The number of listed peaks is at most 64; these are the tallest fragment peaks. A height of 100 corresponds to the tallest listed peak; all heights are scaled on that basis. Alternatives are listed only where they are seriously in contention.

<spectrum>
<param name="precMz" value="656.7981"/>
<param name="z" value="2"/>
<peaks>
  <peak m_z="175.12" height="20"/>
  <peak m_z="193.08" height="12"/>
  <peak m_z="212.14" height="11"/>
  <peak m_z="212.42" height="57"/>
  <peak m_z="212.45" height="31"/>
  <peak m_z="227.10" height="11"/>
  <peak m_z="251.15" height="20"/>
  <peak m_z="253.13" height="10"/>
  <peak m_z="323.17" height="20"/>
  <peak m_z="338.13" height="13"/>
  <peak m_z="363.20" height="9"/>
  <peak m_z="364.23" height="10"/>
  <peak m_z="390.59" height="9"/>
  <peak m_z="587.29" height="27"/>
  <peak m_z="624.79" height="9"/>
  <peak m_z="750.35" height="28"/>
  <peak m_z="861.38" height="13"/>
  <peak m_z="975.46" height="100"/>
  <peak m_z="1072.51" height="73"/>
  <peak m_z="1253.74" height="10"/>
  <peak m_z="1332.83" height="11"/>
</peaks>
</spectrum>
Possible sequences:
* (pyro)-QEPPQYSHTSR: 0.99
Chemical formula: C56H81N17O20
Cleavages seen: 6 of 10
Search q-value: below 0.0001
Source protein: Hepatocyte nuclear factor 1-beta (HNF1B, P35680)
Residues: 517-527
Precursor neutral mass: 1311.582 Da
Ion assignments: 975.46 (y8); 1072.51 (y9); 750.35 (y6); 587.29 (y5); 175.12 (y1); 323.17 (PPQ internal); 338.13 (b3); 861.38 (y7-NH3); 363.20 (y3)

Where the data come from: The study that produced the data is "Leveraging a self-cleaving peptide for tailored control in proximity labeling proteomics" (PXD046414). The sample analysed here came from Homo sapiens. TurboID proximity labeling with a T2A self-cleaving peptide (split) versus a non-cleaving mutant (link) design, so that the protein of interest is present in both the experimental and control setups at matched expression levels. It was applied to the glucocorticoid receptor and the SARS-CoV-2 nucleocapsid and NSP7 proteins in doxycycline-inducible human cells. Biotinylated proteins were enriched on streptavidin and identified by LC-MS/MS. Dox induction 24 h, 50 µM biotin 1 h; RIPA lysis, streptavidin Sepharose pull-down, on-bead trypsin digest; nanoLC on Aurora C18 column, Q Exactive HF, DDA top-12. Sample conditions: material: cells; extract: streptavidin pull-down of biotinylated proteins. Digestion enzyme: trypsin. The peptides were measured on Q Exactive HF. Fragments with a clear isotope pattern were recalculated as singly charged ions.